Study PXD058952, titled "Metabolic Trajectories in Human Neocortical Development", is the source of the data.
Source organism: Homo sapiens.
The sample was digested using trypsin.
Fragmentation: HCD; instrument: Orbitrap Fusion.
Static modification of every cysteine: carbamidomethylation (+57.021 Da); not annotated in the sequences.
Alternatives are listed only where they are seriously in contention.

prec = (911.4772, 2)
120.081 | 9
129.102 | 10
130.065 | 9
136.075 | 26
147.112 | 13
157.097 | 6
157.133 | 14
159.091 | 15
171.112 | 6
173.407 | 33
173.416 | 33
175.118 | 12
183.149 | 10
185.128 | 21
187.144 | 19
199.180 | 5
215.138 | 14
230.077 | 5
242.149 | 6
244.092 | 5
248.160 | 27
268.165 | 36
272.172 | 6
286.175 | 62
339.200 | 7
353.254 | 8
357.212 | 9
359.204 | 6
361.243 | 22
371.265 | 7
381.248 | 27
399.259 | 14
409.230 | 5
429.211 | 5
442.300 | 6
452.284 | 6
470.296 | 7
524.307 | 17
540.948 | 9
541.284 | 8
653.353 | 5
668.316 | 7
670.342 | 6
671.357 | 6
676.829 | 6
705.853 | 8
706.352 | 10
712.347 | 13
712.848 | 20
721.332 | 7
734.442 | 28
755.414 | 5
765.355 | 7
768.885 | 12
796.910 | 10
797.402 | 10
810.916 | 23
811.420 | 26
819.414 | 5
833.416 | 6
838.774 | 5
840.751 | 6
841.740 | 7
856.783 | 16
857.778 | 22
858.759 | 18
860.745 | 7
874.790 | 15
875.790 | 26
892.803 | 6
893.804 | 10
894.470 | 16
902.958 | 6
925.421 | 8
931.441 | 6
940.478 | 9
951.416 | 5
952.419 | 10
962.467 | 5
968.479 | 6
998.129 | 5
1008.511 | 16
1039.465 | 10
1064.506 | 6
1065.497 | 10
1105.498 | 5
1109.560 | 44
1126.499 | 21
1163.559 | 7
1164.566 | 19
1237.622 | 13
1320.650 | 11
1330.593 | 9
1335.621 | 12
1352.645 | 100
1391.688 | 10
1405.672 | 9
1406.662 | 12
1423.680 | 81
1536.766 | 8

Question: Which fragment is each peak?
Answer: y1-H2O 129.102; imm(Y) 136.075; y1 147.112; a2 157.133; b2 185.128; int IT-CO 187.144; int IT 215.138; int N(+0.98)Q 244.092; y2 248.160; b3-H2O 268.165; b3 286.175; y3 361.243; a4 371.265; b4-H2O 381.248; b4 399.259; a5 442.300; b5-H2O 452.284; b5 470.296; y4 524.307; y11-NH3++ 668.316; y11++ 676.829; y12++ 712.347; y12++ isotope 712.848; y6 734.442; y13++ 768.885; b8-NH3 797.402; y14++ 819.414; y7 894.470; precursor-NH3++ 902.958; y8 1008.511; y9 1109.560; y10 1237.622; y11-NH3 1335.621; y11 1352.645; y12-H2O 1405.672; y12-NH3 1406.662; y12 1423.680; y13 1536.766

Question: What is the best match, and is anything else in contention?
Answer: AITIAN(+0.98)QTNCPLYITK, 0.98

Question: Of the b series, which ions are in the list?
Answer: b2, b3, b4 and b5.